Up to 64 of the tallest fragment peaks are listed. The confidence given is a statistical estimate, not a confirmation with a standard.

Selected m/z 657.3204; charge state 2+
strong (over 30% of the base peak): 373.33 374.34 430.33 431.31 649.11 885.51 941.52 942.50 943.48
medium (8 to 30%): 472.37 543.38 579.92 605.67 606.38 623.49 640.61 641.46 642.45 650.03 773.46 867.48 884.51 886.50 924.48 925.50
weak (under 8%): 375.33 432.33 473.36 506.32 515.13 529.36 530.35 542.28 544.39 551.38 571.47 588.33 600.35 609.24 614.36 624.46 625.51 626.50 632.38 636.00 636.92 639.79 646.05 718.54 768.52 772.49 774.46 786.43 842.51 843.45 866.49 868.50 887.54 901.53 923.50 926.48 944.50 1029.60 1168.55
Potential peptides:
1. GVEQQD(cam)GAVPEK [0.80]
2. (cam)-GVEQQDGAVPEK [0.05]
Protein match: Microtubule-associated protein 1A (Map1a, Q9QYR6)
Organism: Mus musculus
Peak identities for the leading candidate:
mz,ion
373.33,y3
941.52,b9
543.38,y5
924.48,b9-17
472.37,y4
772.49,y7
542.28,b5
842.51,b8
600.35,y6
923.50,b9-18

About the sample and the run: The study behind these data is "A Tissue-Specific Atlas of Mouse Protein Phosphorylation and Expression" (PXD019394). Origin (species): Mus musculus. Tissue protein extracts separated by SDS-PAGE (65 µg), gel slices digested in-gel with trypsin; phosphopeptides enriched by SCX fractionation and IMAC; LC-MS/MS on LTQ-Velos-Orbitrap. Conditions of this sample: run type: fraction series; material: brain; extract: whole proteome, in-gel tryptic digest; fraction: 1. Peptides were generated by digestion with trypsin. The technique used to fragment the peptides was CID. Fragment tolerance: 0.5 m/z.